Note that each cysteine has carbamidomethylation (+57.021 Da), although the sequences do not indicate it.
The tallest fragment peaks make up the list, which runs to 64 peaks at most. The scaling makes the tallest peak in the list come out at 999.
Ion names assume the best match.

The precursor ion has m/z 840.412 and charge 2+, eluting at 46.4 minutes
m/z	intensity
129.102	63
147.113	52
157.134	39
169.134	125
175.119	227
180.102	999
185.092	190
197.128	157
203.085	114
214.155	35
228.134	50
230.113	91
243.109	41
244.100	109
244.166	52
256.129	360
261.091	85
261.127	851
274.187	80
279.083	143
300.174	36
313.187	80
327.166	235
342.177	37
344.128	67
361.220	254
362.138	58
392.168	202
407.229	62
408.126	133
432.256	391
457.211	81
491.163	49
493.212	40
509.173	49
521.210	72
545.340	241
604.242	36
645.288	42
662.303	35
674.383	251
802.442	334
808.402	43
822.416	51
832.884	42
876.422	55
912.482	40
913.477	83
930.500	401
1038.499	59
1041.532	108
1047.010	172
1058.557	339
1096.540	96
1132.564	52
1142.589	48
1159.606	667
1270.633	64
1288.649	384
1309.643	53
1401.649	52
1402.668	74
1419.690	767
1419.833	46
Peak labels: y1 = 175.119, b2-CH4SO = 197.128, int. TQ = 230.113, int. ME = 261.091, b2 = 261.127, y2 = 274.187, int. M[Oxidation]M = 279.083, int. MET-H2O = 344.128, y3 = 361.220, int. MET = 362.138, b3 = 392.168, int. M[Oxidation]ME = 408.126, y4 = 432.256, b4-CH4SO = 457.211, a4 = 493.212, int. M[Oxidation]MET = 509.173, b4 = 521.210, y5 = 545.340, b5-H2O = 604.242, y6 = 674.383, y7 = 802.442, y8-H2O = 912.482, y8-NH3 = 913.477, y8 = 930.500, y9-NH3 = 1041.532, y9 = 1058.557, y10-NH3 = 1142.589, y10 = 1159.606, y11-H2O = 1270.633, y11 = 1288.649, y12-NH3 = 1402.668, y12 = 1419.690
Peptide matches:
#1 IM[Oxidation]METQQQEIASVR (0.99)
Elemental formula: C68H118N20O25S2

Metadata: The analysed material came from Homo sapiens. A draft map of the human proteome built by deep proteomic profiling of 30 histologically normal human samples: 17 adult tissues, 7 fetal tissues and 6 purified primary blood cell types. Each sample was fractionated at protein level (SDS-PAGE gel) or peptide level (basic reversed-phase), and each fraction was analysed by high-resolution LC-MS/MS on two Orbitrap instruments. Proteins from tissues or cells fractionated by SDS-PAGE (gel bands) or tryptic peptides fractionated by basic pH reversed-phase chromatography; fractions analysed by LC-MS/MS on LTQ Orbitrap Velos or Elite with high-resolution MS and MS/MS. Sample conditions: clinical group: histologically normal; time: adult; material: testis; extract: basic reversed-phase peptide fractionation; method: basic reversed-phase fractionation, LTQ Orbitrap Elite; fraction: 07. Protease used: trypsin. The spectra were recorded with HCD fragmentation.